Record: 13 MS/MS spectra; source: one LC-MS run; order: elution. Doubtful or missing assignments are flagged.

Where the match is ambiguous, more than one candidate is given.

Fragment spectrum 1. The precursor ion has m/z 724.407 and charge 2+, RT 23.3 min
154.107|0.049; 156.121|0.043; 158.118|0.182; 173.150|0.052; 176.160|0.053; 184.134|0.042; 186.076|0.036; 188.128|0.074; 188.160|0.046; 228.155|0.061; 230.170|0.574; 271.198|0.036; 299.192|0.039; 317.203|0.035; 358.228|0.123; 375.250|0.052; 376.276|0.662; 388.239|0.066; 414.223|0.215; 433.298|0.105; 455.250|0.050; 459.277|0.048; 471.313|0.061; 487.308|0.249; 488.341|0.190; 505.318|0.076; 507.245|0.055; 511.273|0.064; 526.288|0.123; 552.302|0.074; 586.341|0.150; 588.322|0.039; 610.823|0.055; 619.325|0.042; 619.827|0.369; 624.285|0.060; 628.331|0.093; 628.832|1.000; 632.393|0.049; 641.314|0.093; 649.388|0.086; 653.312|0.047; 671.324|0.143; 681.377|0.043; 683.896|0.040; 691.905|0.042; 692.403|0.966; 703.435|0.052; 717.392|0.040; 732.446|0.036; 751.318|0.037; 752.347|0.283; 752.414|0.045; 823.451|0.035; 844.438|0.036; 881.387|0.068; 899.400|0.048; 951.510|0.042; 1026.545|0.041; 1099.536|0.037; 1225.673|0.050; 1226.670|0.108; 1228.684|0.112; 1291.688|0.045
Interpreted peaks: y1 +K[+229.1629] = 376.276 | y2 +E = 505.318 | y5 +GAV = 732.446 | b1 +[+229.1629]-S = 317.203 | b2 +A = 388.239 | b3 +A = 459.277 | b4 +E = 588.322 | b7 +QGA = 844.438 | y2-H2O = 487.308 | intact tag = 230.170
Interpretation: [+229.1629]-SAAEQGAVEK[+229.1629] 0.90
Monoisotopic mass: 1446.8084 Da | Intensity explained: 23% | Organism: Mus musculus | Termini: one end was not made by the enzyme

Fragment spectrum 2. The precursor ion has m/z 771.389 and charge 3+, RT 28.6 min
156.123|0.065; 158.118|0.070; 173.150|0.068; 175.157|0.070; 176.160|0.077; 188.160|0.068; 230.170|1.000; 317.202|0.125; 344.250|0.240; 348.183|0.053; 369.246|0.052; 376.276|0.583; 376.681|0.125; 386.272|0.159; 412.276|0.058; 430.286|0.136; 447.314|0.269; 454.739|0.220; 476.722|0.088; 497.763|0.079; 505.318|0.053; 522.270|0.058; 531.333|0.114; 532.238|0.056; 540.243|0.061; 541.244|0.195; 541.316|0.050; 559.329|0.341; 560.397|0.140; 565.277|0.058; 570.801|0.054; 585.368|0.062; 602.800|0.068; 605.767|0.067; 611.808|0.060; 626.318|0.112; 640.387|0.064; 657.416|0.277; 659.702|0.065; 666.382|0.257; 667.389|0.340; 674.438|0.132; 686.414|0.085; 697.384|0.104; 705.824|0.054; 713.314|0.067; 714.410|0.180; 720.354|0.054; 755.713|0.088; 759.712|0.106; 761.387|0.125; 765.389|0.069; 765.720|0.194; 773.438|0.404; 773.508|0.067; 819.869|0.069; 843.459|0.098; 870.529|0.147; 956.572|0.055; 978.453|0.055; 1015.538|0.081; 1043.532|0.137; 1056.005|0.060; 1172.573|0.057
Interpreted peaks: y1 +K[+229.1629] = 376.276 | y2 +A = 447.314 | y3 +L = 560.397 | y4 +N = 674.438 | y5 +V = 773.508 | b1 +[+229.1629]-R = 386.272 | b3 +QA = 585.368 | b4 +E = 714.410 | b5 +E = 843.459 | b7 +AE = 1043.532 | b7²⁺ = 522.270 | b8²⁺ +E[+37.9469] = 605.767 | b10²⁺ +QS = 713.314 | b12²⁺ +NV = 819.869 | y2-NH3 = 430.286 | y4-NH3 = 657.416 | y6-NH3 = 870.529 | y7-H2O = 956.572 | y9-H2O²⁺ = 626.318 | b4-NH3 = 697.384 | a4 = 686.414 | a7 = 1015.538 | precursor-H2O³⁺ = 765.389 | precursor-NH3³⁺ = 765.720 | intact tag = 230.170
Interpretation: [+229.1629]-RQAEEAEEQSNVNLAK[+229.1629] and a calcium ion in place of two protons (+37.947 Da), position not fixed by the fragments 0.90

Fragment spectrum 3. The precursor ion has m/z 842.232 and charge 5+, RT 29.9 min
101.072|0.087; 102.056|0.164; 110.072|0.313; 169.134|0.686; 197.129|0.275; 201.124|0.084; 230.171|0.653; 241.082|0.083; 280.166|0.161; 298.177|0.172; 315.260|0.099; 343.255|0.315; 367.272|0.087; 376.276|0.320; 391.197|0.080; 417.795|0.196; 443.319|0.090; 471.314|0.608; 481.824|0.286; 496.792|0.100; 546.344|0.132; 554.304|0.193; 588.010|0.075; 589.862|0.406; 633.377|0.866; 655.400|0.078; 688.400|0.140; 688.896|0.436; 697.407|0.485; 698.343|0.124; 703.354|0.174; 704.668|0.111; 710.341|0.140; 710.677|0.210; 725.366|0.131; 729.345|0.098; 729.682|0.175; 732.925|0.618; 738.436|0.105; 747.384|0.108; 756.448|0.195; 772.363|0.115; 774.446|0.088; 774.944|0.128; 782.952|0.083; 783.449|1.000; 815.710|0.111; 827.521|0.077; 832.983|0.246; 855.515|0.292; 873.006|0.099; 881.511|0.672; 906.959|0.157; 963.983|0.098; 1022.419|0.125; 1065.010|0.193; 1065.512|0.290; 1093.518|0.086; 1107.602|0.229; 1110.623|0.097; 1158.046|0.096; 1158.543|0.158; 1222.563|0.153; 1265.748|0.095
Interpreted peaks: y1 +K[+229.1629] = 376.276 | y2²⁺ +K[+229.1629] = 367.272 | y3²⁺ +T = 417.795 | y4²⁺ +Q = 481.824 | y5²⁺ +E = 546.344 | y6²⁺ +S = 589.862 | y7 +S = 1265.748 | y7²⁺ = 633.377 | y8²⁺ +Q = 697.407 | y9²⁺ +A = 732.925 | y10²⁺ +T = 783.449 | y11²⁺ +V = 832.983 | y12²⁺ +P = 881.511 | y12³⁺ = 588.010 | b1 +[+229.1629]-L = 343.255 | b2 +Q = 471.314 | b4 +PS = 655.400 | b5 +T = 756.448 | b6 +V = 855.515 | b7²⁺ +H = 496.792 | b8 +D = 1107.602 | b8²⁺ = 554.304 | b13²⁺ = 906.959 | b15²⁺ +GG = 963.983 | b17²⁺ +SD = 1065.010 | b17³⁺ = 710.341 | b18²⁺ +G = 1093.518 | b18³⁺ = 729.345 | b19²⁺ +E = 1158.046 | b19³⁺ = 772.363 | b20²⁺ +E = 1222.563 | y8-H2O²⁺ = 688.400 | y8-NH3²⁺ = 688.896 | y10-H2O²⁺ = 774.446 | b5-H2O = 738.436 | a1 = 315.260 | a2 = 443.319 | a6 = 827.521 | internal-PV-CO = 169.134 | internal-PV = 197.129 | internal-TV = 201.124 | internal-PVT-H2O = 280.166 | internal-PVT = 298.177 | imm(Q) = 101.072 | imm(E) = 102.056 | imm(H) = 110.072 | intact tag = 230.171 | b17³⁺ 13C = 710.677 | b18³⁺ 13C = 729.682 | y10-H2O²⁺ 13C = 774.944 | b17²⁺ 13C = 1065.512 | b19²⁺ 13C = 1158.543
Interpretation: [+229.1629]-LQPSTVHDYRQEEGGSDGEEPVTAQSSEQTK[+229.1629]K[+229.1629] isolated at M+2 0.99
Monoisotopic mass: 4204.1129 Da | Intensity explained: 91% | Organism: Mus musculus

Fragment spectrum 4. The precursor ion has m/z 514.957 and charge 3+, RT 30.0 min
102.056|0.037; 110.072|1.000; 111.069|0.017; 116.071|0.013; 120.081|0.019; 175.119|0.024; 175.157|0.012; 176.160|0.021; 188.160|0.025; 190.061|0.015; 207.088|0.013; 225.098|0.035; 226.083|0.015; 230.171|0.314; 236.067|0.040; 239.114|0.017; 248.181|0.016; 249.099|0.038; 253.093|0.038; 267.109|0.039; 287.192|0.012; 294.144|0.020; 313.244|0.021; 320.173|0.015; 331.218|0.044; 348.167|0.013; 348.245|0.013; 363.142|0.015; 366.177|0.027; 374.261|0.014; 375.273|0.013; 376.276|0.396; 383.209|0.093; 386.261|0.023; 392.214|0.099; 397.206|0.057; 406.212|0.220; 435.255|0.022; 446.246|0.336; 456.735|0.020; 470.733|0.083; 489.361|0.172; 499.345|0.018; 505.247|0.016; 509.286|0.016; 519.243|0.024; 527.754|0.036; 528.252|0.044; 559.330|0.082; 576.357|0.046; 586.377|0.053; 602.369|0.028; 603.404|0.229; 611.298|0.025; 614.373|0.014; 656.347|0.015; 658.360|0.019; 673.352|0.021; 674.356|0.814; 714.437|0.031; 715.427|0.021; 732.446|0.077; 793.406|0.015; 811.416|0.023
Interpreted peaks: y1 +K[+229.1629] = 376.276 | y2 +L = 489.361 | y3 +N = 603.404 | y4 +E = 732.446 | y5²⁺ +H = 435.255 | b1 +[+229.1629]-T = 331.218 | b2 +D = 446.246 | b3 +L = 559.330 | b4 +N[+0.9840] = 674.356 | b5 +H = 811.416 | b5²⁺ = 406.212 | b6²⁺ +E = 470.733 | b7²⁺ +N = 527.754 | y3-NH3 = 586.377 | y4-H2O = 714.437 | b4-H2O = 656.347 | b5-H2O = 793.406 | b5-H2O²⁺ = 397.206 | b7-NH3²⁺ = 519.243 | precursor-NH3³⁺ = 509.286 | internal-N[+0.9840]H-CO = 225.098 | internal-HE-CO = 239.114 | internal-HE-H2O = 249.099 | internal-N[+0.9840]H = 253.093 | internal-HE = 267.109 | internal-LN[+0.9840]H = 366.177 | imm(E) = 102.056 | imm(H) = 110.072 | intact tag = 230.171 | b7²⁺ 13C = 528.252
Interpretation: [+229.1629]-TDLN[+0.9840]HENLK[+229.1629] 0.99
Monoisotopic mass: 1541.8455 Da | Intensity explained: 84% | Organism: Mus musculus

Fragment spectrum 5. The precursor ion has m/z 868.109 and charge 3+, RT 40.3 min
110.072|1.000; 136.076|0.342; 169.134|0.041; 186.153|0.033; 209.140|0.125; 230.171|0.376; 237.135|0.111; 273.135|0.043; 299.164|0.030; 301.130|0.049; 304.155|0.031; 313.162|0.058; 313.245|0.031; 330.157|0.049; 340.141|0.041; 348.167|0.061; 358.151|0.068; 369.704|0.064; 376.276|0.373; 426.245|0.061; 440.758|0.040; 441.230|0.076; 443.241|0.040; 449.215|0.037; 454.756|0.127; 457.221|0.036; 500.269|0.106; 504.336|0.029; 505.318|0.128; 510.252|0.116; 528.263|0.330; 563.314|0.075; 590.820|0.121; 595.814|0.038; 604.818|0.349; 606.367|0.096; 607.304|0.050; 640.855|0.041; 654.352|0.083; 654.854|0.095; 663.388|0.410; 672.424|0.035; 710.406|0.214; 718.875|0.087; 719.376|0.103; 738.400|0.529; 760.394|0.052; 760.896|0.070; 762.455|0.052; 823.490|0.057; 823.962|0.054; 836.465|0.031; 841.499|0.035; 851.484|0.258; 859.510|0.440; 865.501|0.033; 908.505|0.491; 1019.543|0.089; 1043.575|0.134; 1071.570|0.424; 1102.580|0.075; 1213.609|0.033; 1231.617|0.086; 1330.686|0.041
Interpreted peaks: y1 +K[+229.1629] = 376.276 | y2 +E = 505.318 | y3 +T = 606.367 | y4 +G = 663.388 | y5 +V = 762.455 | y6 +P = 859.510 | y7 +C[+57.0215] = 1019.543 | b3 +[+229.1629]-N[-17.0265]GG = 441.230 | b4 +S = 528.263 | b6 +PI = 738.400 | b7 +I = 851.484 | b8 +G = 908.505 | b9 +Y = 1071.570 | b10²⁺ +H = 604.818 | b11²⁺ +V = 654.352 | b12²⁺ +E = 718.875 | y6-H2O = 841.499 | y8-CH4SO = 1102.580 | y9-CH4SO = 1231.617 | y10-CH4SO = 1330.686 | b4-H2O = 510.252 | b5-H2O = 607.304 | b10-H2O²⁺ = 595.814 | a4 = 500.269 | a6 = 710.406 | a7 = 823.490 | a9 = 1043.575 | internal-HV-CO = 209.140 | internal-HV = 237.135 | internal-YH-CO = 273.135 | internal-YH = 301.130 | internal-GYH = 358.151 | internal-GYHV = 457.221 | imm(H) = 110.072 | imm(Y) = 136.076 | intact tag = 230.171 | b11²⁺ 13C = 654.854 | b12²⁺ 13C = 719.376
Interpretation: [+229.1629]-N[-17.0265]GGSPIIGYHVEM[+15.9949]C[+57.0215]PVGTEK[+229.1629] 0.70

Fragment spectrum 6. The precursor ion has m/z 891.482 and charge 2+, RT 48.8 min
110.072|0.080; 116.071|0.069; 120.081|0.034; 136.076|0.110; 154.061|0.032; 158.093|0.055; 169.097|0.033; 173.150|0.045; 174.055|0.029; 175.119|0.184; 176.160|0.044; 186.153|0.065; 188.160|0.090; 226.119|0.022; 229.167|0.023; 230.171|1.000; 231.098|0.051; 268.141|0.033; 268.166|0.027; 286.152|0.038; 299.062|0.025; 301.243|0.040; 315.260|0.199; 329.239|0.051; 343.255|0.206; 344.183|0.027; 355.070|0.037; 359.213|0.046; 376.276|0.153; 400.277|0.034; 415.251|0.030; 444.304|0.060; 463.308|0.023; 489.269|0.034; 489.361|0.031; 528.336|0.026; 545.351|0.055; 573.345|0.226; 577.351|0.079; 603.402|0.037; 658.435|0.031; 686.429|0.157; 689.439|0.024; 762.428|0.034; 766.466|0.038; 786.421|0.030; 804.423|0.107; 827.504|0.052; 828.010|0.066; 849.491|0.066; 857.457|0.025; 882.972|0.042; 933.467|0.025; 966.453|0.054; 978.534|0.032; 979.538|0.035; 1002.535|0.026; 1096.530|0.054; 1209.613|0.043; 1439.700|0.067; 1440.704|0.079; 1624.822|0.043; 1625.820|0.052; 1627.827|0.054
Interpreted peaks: y1 +R = 175.119 | y7 = 804.423 | y8 +E = 933.467 | y9 +Y = 1096.530 | y10 +I = 1209.613 | y12 +TE = 1439.700 | b1 +[+229.1629]-I = 343.255 | b2 +T = 444.304 | b3 +E = 573.345 | b4 +I = 686.429 | b5 +Y = 849.491 | b6 +E = 978.534 | y1-NH3 = 158.093 | y2-NH3 = 286.152 | a1 = 315.260 | a3 = 545.351 | a4 = 658.435 | precursor-NH3²⁺ = 882.972 | internal-TEI = 344.183 | imm(Y) = 136.076 | intact tag = 230.171 | b6 13C = 979.538 | y12 13C = 1440.704
Interpretation: [+229.1629]-ITEIYEGTSE[+14.0157]IQR 0.80

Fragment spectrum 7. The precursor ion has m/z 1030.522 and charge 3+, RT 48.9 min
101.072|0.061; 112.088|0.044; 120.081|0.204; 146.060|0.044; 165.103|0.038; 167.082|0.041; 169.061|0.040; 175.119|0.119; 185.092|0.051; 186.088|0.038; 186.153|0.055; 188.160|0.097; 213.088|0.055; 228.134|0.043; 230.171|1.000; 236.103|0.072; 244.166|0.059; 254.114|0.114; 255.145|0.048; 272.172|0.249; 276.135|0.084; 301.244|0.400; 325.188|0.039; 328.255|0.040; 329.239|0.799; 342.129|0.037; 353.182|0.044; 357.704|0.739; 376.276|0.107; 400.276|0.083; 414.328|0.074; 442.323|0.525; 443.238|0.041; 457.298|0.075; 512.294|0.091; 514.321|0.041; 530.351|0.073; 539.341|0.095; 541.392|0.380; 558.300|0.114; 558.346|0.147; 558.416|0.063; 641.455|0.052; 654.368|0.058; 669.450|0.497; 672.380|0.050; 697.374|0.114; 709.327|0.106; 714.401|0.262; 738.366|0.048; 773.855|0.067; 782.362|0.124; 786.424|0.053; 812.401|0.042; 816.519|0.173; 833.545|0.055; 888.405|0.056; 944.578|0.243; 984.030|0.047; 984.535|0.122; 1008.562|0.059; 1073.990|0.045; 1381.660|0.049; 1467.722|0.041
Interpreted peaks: y1 +R = 175.119 | y2 +P = 272.172 | y6 = 714.401 | y6²⁺ = 357.704 | y13²⁺ = 782.362 | y15²⁺ +PD = 888.405 | b1 +[+229.1629]-V = 329.239 | b2 +I = 442.323 | b3 +V = 541.392 | b4 +Q = 669.450 | b5 +F = 816.519 | b6 +Q = 944.578 | y2-NH3 = 255.145 | y4-NH3 = 512.294 | y6-NH3 = 697.374 | y7-NH3 = 812.401 | y12-NH3²⁺ = 709.327 | y13-NH3²⁺ = 773.855 | a1 = 301.244 | a2 = 414.328 | a4 = 641.455 | internal-PS-H2O = 167.082 | internal-PS = 185.092 | internal-GQ = 186.088 | internal-PD = 213.088 | internal-VQ = 228.134 | internal-QF = 276.135 | internal-PDE = 342.129 | internal-GQTR = 443.238 | imm(Q) = 101.072 | imm(R-NH3) = 112.088 | imm(F) = 120.081 | intact tag = 230.171
Interpretation: [+229.1629]-VIVQFQPSSVPDEW[+31.9898]GTTQDGQTRPR 0.35

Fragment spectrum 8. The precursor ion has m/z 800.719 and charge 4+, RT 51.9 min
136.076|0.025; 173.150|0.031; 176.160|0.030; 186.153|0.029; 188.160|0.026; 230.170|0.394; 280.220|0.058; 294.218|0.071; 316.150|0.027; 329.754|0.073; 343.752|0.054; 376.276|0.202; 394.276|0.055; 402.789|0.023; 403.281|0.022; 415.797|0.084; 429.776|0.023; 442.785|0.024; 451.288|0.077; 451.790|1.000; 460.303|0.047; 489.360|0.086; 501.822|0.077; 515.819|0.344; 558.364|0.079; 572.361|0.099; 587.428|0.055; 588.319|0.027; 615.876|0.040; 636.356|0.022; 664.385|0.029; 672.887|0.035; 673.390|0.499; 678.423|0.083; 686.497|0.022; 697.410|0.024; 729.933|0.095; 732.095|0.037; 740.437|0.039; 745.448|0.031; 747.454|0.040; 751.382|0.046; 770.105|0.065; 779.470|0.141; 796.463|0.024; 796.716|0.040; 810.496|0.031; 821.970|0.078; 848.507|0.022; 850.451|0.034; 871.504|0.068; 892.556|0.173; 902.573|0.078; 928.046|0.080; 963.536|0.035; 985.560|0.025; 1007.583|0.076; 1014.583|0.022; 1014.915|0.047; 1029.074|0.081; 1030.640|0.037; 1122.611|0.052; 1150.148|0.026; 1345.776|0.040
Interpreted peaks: y1 +K[+229.1629] = 376.276 | y2 +L = 489.360 | b1 +[+229.1629]-K[+229.1629] = 587.428 | b1²⁺ = 294.218 | b2 +V = 686.497 | b2²⁺ = 343.752 | b3²⁺ +T = 394.276 | b4 +D = 902.573 | b4²⁺ = 451.790 | b5 +Q = 1030.640 | b5²⁺ = 515.819 | b6²⁺ +I = 572.361 | b7²⁺ +S = 615.876 | b8 +D = 1345.776 | b8²⁺ = 673.390 | b9²⁺ +I = 729.933 | b10²⁺ +V = 779.470 | b14³⁺ = 770.105 | b4-H2O²⁺ = 442.785 | b8-H2O²⁺ = 664.385 | internal-VTD = 316.150 | internal-K[+229.1629]DD = 588.319 | internal-YK[+229.1629]D = 636.356 | internal-YK[+229.1629]DD = 751.382 | imm(Y) = 136.076 | intact tag = 230.170
Interpretation: [+229.1629]-K[+229.1629]VTDQISDIVYK[+229.1629]DDLTWLK[+229.1629] isolated at M+3 0.90
Monoisotopic mass: 3195.8566 Da | Intensity explained: 65% | Organism: Mus musculus

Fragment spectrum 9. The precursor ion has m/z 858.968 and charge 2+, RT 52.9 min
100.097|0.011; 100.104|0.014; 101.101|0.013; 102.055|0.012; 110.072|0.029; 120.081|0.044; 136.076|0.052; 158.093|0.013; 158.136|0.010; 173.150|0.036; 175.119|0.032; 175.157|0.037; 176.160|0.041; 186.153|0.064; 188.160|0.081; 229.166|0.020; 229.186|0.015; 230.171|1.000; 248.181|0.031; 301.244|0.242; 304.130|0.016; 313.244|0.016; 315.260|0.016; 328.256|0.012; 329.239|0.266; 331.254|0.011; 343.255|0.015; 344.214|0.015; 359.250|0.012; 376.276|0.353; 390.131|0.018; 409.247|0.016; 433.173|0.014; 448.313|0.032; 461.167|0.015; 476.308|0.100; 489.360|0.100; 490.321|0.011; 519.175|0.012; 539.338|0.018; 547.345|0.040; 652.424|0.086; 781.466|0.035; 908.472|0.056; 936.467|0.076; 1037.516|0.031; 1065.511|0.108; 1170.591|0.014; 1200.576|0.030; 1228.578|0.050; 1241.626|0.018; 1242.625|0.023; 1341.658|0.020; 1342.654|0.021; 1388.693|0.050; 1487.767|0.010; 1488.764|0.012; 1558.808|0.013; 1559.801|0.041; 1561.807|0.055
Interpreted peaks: y1 +K[+229.1629] = 376.276 | y2 +I = 489.360 | y3 +Y = 652.424 | y4 +E = 781.466 | y7 +D[-18.0106]YE = 1170.591 | y8 +A = 1241.626 | y9 +F = 1388.693 | b1 +[+229.1629]-V = 329.239 | b2 +F = 476.308 | b3 +A = 547.345 | b6 +D[-18.0106]YE = 936.467 | b7 +E = 1065.511 | b8 +Y = 1228.578 | b9 +I = 1341.658 | y1-NH3 = 359.250 | a1 = 301.244 | a2 = 448.313 | a6 = 908.472 | a7 = 1037.516 | a8 = 1200.576 | internal-D[-18.0106]YE = 390.131 | internal-AD[-18.0106]YE = 461.167 | internal-D[-18.0106]YEE = 519.175 | imm(E) = 102.055 | imm(F) = 120.081 | imm(Y) = 136.076 | intact tag = 230.171 | y8 13C = 1242.625 | b9 13C = 1342.654
Interpretation: [+229.1629]-VFAD[-18.0106]YEEYIK[+229.1629] 0.80; or [+229.1629]-VFADYE[-18.0106]EYIK[+229.1629] 0.10
Localization is not certain.
Organism: Mus musculus

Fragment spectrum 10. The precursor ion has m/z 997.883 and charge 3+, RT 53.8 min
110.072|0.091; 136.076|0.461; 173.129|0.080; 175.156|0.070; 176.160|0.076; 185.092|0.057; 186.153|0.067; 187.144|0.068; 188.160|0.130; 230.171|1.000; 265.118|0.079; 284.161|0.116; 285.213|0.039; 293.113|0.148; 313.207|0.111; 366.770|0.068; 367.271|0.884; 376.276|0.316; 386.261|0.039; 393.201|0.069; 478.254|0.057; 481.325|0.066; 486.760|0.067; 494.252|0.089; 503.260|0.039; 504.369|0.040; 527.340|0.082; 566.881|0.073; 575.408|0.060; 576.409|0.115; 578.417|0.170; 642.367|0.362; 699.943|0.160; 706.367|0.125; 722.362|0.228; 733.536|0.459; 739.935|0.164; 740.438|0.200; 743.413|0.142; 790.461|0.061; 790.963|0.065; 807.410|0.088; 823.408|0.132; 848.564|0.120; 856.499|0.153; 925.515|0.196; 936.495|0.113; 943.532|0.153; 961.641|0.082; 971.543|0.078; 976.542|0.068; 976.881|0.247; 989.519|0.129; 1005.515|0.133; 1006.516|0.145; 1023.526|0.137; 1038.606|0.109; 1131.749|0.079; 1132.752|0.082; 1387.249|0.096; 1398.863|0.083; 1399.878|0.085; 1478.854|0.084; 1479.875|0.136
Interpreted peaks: y1 +K[+229.1629] = 376.276 | y2 +K[+229.1629] = 733.536 | y2²⁺ = 367.271 | y3 +D = 848.564 | y4 +L = 961.641 | y4²⁺ = 481.325 | y6 +GL = 1131.749 | y9 +PSM[+31.9898] = 1478.854 | y9²⁺ = 739.935 | y10²⁺ +T = 790.461 | b2 +[+229.1629]-M[+15.9949]T = 478.254 | b4 +LD = 706.367 | b5 +T = 807.410 | b3-CH4SO = 527.340 | b4-CH4SO = 642.367 | b5-CH4SO = 743.413 | b6-CH4SO = 856.499 | b7-CH4SO = 943.532 | b7-H2O = 989.519 | precursor-CH4SO³⁺ = 976.542 | imm(Y) = 136.076 | intact tag = 230.171 | y9²⁺ 13C = 740.438 | y10²⁺ 13C = 790.963 | y6 13C = 1132.752
Interpretation: [+229.1629]-M[+15.9949]TLDTLSIYETPSM[+31.9898]GLLDK[+229.1629]K[+229.1629] 0.85
Monoisotopic mass: 2990.6164 Da | Intensity explained: 58% | Organism: Mus musculus

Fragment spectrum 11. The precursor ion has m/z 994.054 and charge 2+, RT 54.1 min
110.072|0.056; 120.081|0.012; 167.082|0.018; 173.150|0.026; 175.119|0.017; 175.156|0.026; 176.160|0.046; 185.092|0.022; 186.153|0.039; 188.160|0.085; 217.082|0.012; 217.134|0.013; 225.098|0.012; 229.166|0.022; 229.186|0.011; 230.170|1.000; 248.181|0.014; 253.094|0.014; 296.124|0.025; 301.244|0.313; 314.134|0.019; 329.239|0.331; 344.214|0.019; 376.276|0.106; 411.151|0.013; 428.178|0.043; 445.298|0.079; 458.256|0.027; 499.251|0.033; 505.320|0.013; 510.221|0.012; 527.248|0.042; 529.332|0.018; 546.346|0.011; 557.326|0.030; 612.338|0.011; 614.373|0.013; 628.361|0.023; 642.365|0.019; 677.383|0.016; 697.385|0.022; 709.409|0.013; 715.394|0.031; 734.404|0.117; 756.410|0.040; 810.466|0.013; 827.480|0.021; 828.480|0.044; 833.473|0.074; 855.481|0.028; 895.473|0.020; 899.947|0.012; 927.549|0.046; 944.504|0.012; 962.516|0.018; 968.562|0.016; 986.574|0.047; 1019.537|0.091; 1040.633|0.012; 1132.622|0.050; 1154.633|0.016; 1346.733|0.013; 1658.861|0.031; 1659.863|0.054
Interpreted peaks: y1 +K[+229.1629] = 376.276 | y4 +D[-18.0106]GF = 677.383 | y5 +G = 734.404 | y6 +V = 833.473 | y7 +E = 962.516 | y8 +G = 1019.537 | y9 +L = 1132.622 | y14 = 1658.861 | b1 +[+229.1629]-V = 329.239 | b4 +PSE = 642.365 | b5 +N = 756.410 | b6 +V = 855.481 | b7 +L = 968.562 | b9 +GE = 1154.633 | y7-H2O = 944.504 | a1 = 301.244 | a4 = 614.373 | a6 = 827.480 | internal-PSE-H2O = 296.124 | internal-PSE = 314.134 | internal-PSEN = 428.178 | internal-PSENV = 527.248 | imm(F) = 120.081 | intact tag = 230.170 | y14 13C = 1659.863
Interpretation: [+229.1629]-VPSENVLGEVGD[-18.0106]GFK[+229.1629] 0.85
Monoisotopic mass: 1986.0828 Da | Intensity explained: 72% | Organism: Mus musculus

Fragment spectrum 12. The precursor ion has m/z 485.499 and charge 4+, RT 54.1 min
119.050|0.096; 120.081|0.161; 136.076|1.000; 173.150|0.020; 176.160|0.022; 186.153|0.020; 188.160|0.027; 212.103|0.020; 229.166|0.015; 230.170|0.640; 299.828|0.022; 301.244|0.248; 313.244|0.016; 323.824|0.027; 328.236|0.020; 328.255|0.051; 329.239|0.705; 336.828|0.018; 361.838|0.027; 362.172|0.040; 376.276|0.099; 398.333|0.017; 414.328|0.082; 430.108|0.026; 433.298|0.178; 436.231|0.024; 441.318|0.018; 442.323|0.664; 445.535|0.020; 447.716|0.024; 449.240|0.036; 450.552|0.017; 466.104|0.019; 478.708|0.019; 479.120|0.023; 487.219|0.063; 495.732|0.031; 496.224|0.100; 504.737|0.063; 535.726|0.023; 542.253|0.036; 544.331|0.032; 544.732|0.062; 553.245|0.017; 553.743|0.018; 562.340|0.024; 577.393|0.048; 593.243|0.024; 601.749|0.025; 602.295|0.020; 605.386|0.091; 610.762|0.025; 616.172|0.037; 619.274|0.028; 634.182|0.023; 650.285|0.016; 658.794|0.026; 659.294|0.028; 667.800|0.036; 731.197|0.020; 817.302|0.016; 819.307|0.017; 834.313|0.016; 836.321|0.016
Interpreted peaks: y1 +K[+229.1629] = 376.276 | y2 +G = 433.298 | y5²⁺ +FFE[+37.9469] = 447.716 | y6²⁺ +N = 504.737 | y8²⁺ +ND = 619.274 | y9²⁺ +P = 667.800 | b1 +[+229.1629]-V = 329.239 | b2 +L = 442.323 | b3 +Y = 605.386 | y6-H2O²⁺ = 495.732 | y6-NH3²⁺ = 496.224 | y7-H2O²⁺ = 553.245 | y8-NH3²⁺ = 610.762 | y9-H2O²⁺ = 658.794 | a1 = 301.244 | a2 = 414.328 | a3 = 577.393 | internal-PN = 212.103 | imm(F) = 120.081 | imm(Y) = 136.076 | intact tag = 230.170 | y7-H2O²⁺ 13C = 553.743 | y9-H2O²⁺ 13C = 659.294
Interpretation: [+229.1629]-VLYPNDNFFEGK[+229.1629], carrying a calcium ion in place of two protons (+37.947 Da) at an undetermined site 0.90

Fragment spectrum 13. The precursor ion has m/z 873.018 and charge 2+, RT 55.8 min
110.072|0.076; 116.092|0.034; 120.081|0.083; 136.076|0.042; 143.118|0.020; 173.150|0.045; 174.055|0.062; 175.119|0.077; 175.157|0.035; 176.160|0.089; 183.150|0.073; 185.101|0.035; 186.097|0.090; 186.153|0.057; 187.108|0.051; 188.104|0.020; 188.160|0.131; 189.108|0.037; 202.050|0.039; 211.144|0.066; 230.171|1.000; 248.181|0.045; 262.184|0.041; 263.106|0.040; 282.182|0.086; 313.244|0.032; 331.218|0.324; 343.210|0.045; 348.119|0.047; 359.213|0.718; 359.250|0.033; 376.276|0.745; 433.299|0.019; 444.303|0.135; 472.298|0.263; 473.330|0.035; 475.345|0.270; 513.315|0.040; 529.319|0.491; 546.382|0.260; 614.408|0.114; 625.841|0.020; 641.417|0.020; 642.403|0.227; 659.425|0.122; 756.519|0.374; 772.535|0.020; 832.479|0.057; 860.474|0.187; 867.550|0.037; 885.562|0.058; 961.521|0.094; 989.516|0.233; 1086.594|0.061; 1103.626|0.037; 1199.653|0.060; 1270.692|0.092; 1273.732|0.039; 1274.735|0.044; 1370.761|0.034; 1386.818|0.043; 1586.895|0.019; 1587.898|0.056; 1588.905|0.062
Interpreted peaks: y1 +K[+229.1629] = 376.276 | y2 +V = 475.345 | y3 +A = 546.382 | y5 +PL = 756.519 | y6 +E = 885.562 | y7 +W[+31.9898] = 1103.626 | y9 +GI = 1273.732 | y10 +L = 1386.818 | b1 +[+229.1629]-E = 359.213 | b2 +L = 472.298 | b3 +G = 529.319 | b4 +I = 642.403 | b5 +W[+31.9898] = 860.474 | b6 +E = 989.516 | b8 +PL = 1199.653 | b9 +A = 1270.692 | y1-NH3 = 359.250 | y6-H2O = 867.550 | a1 = 331.218 | a2 = 444.303 | a4 = 614.408 | a5 = 832.479 | a6 = 961.521 | internal-PL-CO = 183.150 | internal-PL = 211.144 | internal-PLA = 282.182 | internal-W[+31.9898]E = 348.119 | intact tag = 230.171 | y9 13C = 1274.735
Interpretation: [+229.1629]-ELGIW[+31.9898]EPLAVK[+229.1629] 0.90
Monoisotopic mass: 1744.0177 Da | Intensity explained: 78% | Organism: Mus musculus

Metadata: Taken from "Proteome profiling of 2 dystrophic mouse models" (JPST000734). organism=Mus musculus. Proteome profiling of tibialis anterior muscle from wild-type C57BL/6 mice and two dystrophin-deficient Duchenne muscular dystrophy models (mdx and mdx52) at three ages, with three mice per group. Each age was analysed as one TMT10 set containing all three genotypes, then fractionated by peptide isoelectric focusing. The proteins were cleaved with trypsin. The instrument was Q Exactive, and the fragmentation method was HCD.